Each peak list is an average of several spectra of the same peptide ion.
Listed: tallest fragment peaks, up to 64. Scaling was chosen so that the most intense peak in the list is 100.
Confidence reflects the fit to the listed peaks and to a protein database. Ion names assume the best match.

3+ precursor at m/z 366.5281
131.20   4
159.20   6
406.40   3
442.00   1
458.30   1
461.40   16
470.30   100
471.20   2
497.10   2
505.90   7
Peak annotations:
458.30 y4
470.30 y9(2+)
505.90 y10(2+)
159.20 b2
461.40 y9-H2O(2+)
131.20 a2
Likeliest peptide: SAGAHTDAVLR
Estimated probability: 99%
Modifications: none | Theoretical neutral mass: 1096.5625 Da | Intensity explained: 94% | Cleavages seen: 3 of 10 | Protein match: Uncharacterized protein YpfG (ypfG, P76559) | Protein positions: 59-69 | Taxon: Escherichia coli | Order taken from the database: G3-D7, A8-R11

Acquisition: The sample analysed here came from Escherichia coli. The fragmentation method was CID. Low-resolution MS/MS; allow 0.5 m/z on fragment masses.